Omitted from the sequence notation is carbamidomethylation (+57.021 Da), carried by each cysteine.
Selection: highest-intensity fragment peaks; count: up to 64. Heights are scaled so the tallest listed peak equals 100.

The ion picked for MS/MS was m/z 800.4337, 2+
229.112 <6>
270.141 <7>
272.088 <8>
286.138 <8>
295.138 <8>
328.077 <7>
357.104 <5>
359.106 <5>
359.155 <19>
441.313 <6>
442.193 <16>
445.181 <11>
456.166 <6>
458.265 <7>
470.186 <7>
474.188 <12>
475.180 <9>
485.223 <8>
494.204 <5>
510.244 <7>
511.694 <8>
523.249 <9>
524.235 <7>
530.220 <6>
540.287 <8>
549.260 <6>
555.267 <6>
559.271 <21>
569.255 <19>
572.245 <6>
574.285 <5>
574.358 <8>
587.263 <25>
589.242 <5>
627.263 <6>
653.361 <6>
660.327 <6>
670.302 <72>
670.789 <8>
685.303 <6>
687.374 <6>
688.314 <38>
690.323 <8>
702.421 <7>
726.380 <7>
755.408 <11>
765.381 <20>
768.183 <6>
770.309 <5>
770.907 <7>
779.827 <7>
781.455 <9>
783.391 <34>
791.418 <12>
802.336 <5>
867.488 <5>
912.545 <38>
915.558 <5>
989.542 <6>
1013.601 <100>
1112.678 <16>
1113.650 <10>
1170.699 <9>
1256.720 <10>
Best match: LDDSGVTIPGANVTLK
P(correct): 90%
Modifications: none; Calculated mass: 1598.8516 Da; Intensity explained: 55%; Backbone bonds with an ion: 6 of 15; Source protein: Outer membrane receptor proteins, mostly Fe transport (SAMN05444388_101690, A0A1M5H4G5); Protein's organism: Flavobacterium johnsoniae; Neutral mass: 1598.853 Da; Order not shown by the fragments: L1-D3, S4-G5, I8-P9, G10-A11, N12-K16
Peak annotations:
* 574.358 = y5
* 702.421 = y7
* 912.545 = y9
* 1013.601 = y10
* 1112.678 = y11
* 1256.720 = y13
* 587.263 = b6
* 688.314 = b7
* 781.455 = y8-18
* 470.186 = b5-18
* 569.255 = b6-18
* 670.302 = b7-18
* 783.391 = b8-18
* 559.271 = a6
* 791.418 = prec-18^2
* 359.155 = internal DSGV

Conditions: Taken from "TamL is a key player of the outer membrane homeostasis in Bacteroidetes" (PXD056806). This one is from Flavobacterium johnsoniae. Recorded for this sample: medium: CYE medium. Digestion enzyme: trypsin. These spectra were measured on timsTOF Pro.